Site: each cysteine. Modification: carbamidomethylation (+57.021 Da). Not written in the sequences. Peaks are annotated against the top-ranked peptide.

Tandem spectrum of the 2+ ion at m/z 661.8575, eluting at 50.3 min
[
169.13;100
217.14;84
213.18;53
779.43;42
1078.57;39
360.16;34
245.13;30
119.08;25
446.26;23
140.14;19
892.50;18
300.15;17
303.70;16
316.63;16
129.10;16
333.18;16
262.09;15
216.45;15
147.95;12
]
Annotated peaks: {"217.14": "a2", "779.43": "y7", "1078.57": "y10", "360.16": "b3", "245.13": "b2", "446.26": "y4", "892.50": "y8", "300.15": "DAI internal", "129.10": "y1-H2O", "333.18": "y3"}
Candidates: {"LMDAISFVLGEK": "almost certain, 99%"}
Modified residues: none; Backbone bonds with an ion: 6 of 11; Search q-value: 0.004; Observed mass: 1321.700 Da; Peptide ends: one end was not made by the enzyme

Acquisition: Sampled organism(s): Homo sapiens. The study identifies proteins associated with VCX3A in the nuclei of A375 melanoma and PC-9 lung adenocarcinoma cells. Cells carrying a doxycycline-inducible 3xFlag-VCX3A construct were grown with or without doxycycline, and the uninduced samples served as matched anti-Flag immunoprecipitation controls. Sample details: material: nuclear extract; genotype: doxycycline-inducible 3xFlag-VCX3A; extract: anti-Flag immunoprecipitate. Digested with trypsin. Which instrument and fragmentation? Q Exactive HF and HCD.